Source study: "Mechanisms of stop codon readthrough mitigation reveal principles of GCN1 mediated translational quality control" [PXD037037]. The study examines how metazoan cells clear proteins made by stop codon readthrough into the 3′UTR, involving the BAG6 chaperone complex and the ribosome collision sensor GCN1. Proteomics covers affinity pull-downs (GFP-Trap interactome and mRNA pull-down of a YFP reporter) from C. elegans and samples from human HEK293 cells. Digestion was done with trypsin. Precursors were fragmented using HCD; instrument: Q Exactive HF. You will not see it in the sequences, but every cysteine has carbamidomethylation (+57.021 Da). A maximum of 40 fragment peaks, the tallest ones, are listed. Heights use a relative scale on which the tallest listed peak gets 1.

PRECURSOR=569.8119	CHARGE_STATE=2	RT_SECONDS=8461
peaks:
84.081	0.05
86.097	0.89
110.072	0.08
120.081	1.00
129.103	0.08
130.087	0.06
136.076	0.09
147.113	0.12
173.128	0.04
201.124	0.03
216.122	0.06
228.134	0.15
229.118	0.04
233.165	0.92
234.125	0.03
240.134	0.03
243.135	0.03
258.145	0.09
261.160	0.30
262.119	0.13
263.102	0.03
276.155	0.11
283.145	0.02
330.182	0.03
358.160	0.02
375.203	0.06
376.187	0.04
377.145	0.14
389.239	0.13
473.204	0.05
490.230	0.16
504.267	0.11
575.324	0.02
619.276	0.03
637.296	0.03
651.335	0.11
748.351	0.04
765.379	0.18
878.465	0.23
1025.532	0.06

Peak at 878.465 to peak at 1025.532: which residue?
The interval measures 147.067 and matches phenylalanine (F), residue mass 147.068.

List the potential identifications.
LFLNFDIEK
Confidence: 0.99
Runners-up: nothing close

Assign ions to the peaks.
147.113 [y1] | 276.155 [y2] | 389.239 [y3] | 504.267 [y4] | 651.335 [y5] | 765.379 [y6] | 878.465 [y7] | 1025.532 [y8] | 261.160 [b2] | 129.103 [y1-H2O] | 130.087 [y1-NH3] | 258.145 [y2-H2O] | 748.351 [y6-NH3] | 233.165 [a2] | 201.124 [internal DI-CO] | 228.134 [internal LN] | 229.118 [internal DI] | 234.125 [internal NF-CO] | 243.135 [internal IE] | 262.119 [internal NF] | 263.102 [internal FD] | 358.160 [internal DIE] | 375.203 [internal FLN] | 376.187 [internal FDI] | 377.145 [internal NFD] | 490.230 [internal LNFD] | 84.081 [imm(K-NH3)] | 86.097 [imm(L/I)] | 120.081 [imm(F)]